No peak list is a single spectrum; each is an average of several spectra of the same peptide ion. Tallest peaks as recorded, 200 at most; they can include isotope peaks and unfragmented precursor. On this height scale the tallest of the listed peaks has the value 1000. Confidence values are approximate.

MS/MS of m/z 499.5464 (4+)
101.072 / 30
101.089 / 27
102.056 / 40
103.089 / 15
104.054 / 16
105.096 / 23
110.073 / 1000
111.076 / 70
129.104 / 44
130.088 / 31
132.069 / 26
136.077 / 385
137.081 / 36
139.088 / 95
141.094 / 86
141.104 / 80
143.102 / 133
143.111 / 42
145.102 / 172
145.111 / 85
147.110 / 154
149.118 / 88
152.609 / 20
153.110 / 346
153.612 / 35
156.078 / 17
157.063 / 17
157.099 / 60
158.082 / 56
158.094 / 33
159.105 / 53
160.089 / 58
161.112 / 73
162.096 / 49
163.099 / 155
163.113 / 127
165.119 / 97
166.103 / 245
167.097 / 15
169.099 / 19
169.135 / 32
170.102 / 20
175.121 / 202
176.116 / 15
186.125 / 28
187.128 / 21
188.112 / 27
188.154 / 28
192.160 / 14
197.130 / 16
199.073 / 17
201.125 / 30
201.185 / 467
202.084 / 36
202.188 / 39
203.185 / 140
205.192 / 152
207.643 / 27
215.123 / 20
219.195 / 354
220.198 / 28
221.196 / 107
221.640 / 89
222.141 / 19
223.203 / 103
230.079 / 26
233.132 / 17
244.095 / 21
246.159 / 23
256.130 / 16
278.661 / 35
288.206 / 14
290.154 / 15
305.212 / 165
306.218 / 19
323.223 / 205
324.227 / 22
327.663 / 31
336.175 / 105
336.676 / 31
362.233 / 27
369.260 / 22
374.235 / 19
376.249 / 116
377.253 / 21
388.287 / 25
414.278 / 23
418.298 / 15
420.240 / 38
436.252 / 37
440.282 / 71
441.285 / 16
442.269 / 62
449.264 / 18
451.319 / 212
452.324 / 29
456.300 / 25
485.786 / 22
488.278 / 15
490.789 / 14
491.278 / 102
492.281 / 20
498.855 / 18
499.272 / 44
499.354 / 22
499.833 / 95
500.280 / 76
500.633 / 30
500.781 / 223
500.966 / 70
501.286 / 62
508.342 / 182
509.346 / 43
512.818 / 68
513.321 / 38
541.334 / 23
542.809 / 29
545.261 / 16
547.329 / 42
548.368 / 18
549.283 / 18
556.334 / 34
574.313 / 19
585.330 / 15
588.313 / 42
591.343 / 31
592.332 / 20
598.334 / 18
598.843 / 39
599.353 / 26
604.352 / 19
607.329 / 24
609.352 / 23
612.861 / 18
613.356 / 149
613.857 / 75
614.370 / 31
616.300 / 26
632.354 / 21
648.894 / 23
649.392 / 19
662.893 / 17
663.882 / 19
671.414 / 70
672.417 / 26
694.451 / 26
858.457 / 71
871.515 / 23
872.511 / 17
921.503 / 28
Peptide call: [+304.2054]-ADTK[+304.2054]SNVYGK[+304.2054] [0.99]
Chemical formula: C67[13C]21H147N22[15N]3O26; Theoretical neutral mass: 1994.1565 Da; Bonds covered: 9 of 9; From protein: Outer membrane protein A (ompA, P0A910); Protein positions: 125-134; Order taken from the database: none
Fragment matches:
ion	m/z
immonium Y	136.077
immonium Y iso1	137.081
y2-17(2+)	246.159
whole tag	305.212
whole tag iso1	306.218
b1	376.249
b1 iso1	377.253
y1	451.319
y1 iso1	452.324
b2	491.278
b2 iso1	492.281
y2	508.342
y2 iso1	509.346
b4(2+)	512.818
b4(2+) iso1	513.321
b5-18(2+)	547.329
b5(2+)	556.334
b3-18	574.313
b3	592.332
b6-18(2+)	604.352
b6(2+)	613.356
b6(2+) iso1	613.857
b7(2+)	662.893

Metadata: The sample was prepared from Escherichia coli. Fragmentation mode: HCD.